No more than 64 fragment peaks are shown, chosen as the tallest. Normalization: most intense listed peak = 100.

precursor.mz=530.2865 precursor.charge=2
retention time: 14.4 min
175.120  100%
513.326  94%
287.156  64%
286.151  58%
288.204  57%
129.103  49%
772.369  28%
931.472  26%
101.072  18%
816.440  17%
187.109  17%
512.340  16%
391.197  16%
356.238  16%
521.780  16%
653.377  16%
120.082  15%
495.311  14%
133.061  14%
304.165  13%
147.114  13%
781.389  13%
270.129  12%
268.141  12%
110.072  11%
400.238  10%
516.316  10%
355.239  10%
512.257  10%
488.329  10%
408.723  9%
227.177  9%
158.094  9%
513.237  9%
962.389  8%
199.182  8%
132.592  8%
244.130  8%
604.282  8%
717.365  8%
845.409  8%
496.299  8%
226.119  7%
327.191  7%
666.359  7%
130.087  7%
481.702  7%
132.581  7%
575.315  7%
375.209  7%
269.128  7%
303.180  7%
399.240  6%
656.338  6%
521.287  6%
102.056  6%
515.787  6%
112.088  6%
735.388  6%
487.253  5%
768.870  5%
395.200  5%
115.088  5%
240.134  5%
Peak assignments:
- 175.120: y1 +R
- 288.204: y2 +L
- 516.316: y4 +LD
- 653.377: y5 +H
- 327.191: y5^2+
- 816.440: y6 +Y
- 408.723: y6^2+
- 931.472: y7 +D
- 244.130: b2 +KD
- 772.369: b6
- 158.094: y1-NH3
- 226.119: b2-H2O
- 110.072: imm(H)
- 112.088: imm(R-NH3)
Best hit: KDYHLDLR, probability 99%
Molecular formula: C47H74N14O14
Calculated mass: 1058.5509 Da
Intensity explained: 31%
Backbone bonds with an ion: 6 of 7
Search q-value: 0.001
From protein: TldD protein (SAMN02745219_01738, A0A1M6GHM3)
Measured neutral mass: 1058.558 Da
Order taken from the database: L5-D6

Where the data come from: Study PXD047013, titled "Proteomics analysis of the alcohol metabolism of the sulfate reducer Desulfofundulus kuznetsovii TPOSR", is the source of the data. Sample species: Desulfofundulus sp. TPOSR. Recorded for this sample: strain: TPOSR (DSM 110707); genome: GCF_011393055.1; material: cells; treatment: methanol (20 mM) as electron donor; time: mid-exponential phase. The protease here was trypsin. Fragment spectra were generated by HCD and measured on Orbitrap Exploris 480.